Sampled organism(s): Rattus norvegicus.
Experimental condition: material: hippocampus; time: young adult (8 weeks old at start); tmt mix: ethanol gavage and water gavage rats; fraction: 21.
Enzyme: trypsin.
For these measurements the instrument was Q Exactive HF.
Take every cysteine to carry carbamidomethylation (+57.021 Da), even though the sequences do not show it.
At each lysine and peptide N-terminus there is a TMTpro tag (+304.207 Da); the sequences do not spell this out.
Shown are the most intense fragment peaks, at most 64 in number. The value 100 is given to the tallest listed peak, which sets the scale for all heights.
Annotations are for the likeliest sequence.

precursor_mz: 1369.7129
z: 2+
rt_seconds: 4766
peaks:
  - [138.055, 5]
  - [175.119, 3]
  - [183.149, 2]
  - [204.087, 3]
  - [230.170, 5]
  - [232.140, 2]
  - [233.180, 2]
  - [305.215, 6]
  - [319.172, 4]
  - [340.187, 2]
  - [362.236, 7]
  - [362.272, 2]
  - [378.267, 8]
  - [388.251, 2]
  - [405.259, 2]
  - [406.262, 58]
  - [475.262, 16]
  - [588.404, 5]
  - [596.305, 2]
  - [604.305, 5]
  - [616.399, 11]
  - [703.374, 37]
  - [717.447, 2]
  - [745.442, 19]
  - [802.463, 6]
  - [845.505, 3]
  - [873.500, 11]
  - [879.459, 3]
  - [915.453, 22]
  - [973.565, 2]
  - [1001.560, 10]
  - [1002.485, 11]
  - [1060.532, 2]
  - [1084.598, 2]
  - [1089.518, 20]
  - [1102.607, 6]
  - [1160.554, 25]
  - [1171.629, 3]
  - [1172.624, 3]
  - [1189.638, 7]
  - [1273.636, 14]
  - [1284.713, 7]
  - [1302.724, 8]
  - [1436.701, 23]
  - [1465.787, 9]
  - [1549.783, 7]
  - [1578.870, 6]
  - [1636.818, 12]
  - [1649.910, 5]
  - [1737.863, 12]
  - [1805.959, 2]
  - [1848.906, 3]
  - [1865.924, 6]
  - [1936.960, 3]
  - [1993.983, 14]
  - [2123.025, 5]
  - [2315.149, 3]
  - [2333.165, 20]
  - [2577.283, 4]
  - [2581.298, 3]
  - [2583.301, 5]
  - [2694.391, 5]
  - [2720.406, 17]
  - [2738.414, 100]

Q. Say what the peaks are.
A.
- y1, 175.119
- y2, 232.140
- y3, 319.172
- y5, 475.262
- y6, 604.305
- y7, 703.374
- y9, 915.453
- y10, 1002.485
- y11, 1089.518
- y12, 1160.554
- y13, 1273.636
- y14, 1436.701
- y15, 1549.783
- y16, 1636.818
- y17, 1737.863
- y18, 1865.924
- y19, 1936.960
- y20, 1993.983
- y21, 2123.025
- y23, 2333.165
- b1, 406.262
- b3, 616.399
- b4, 745.442
- b5, 802.463
- b6, 873.500
- b7, 1001.560
- b8, 1102.607
- b9, 1189.638
- b10, 1302.724
- b11, 1465.787
- b12, 1578.870
- b13, 1649.910
- y18-NH3, 1848.906
- y23-H2O, 2315.149
- b8-H2O, 1084.598
- b9-H2O, 1171.629
- b10-H2O, 1284.713
- b15-H2O, 1805.959
- a1, 378.267
- a3, 588.404
- a4, 717.447
- a6, 845.505
- a7, 973.565
- precursor, 2738.414
- internal PLE, 340.187
- internal PLEGAQ, 596.305
- whole tag, 305.215
- b9-H2O M+1, 1172.624

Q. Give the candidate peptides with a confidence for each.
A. TPLEGAQTSIYLASSPDVEGVSGR
Reliability: very strong
Other candidates: none close

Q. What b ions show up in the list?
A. b1, b3, b4, b5, b6, b7, b8, b9, b10, b11, b12 and b13.

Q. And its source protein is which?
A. Retinol dehydrogenase 14 (Rdh14, A6HAN7), residues 276 to 299.

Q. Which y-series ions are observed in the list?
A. y1, y2, y3, y5, y6, y7, y9, y10, y11, y12, y13, y14, y15, y16, y17, y18, y19, y20, y21 and y23.

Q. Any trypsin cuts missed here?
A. The peptide contains none.